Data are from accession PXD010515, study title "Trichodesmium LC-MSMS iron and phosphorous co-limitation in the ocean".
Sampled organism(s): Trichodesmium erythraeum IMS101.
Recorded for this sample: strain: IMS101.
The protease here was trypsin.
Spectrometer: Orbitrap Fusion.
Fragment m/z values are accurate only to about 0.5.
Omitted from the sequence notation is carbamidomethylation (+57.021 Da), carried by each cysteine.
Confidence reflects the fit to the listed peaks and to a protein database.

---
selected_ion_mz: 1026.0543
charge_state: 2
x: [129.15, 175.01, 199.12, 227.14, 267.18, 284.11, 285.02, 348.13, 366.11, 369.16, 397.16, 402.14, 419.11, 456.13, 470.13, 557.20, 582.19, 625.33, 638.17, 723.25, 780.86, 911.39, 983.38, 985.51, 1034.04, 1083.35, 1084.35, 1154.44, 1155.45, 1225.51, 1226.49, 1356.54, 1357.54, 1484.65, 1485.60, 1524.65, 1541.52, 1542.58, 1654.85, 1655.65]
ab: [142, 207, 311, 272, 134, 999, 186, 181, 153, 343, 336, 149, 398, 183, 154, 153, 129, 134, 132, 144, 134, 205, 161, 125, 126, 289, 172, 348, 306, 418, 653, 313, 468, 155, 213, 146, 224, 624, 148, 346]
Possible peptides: {"ILGLLGQMAATASIYEPFR": "very high"}
Modified residues: none | Formula: C94H151N23O26S | Monoisotopic mass: 2050.0921 Da | Precursor mass error: +0.9 ppm | Share of listed intensity explained: 57% | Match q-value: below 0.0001 | Protein match: DUF4351 domain-containing protein (Tery_3289, Q10ZC5) | Protein positions: 53-71 | Species: Trichodesmium erythraeum | Precursor neutral mass: 2050.094 Da
Assigned peaks: 175.01: y1 | 199.12: a2 | 227.14: b2 | 284.11: b3 | 369.16: a4 | 397.16: b4 | 402.14: y3-NH3 | 419.11: y3 | 911.39: y7 | 1083.35: y9 | 1084.35: y9 M+1 | 1154.44: y10 | 1155.45: y10 M+1 | 1225.51: y11 | 1356.54: y12 | 1484.65: y13 | 1485.60: b15-H2O | 1524.65: y14-NH3 | 1541.52: y14 | 1654.85: y15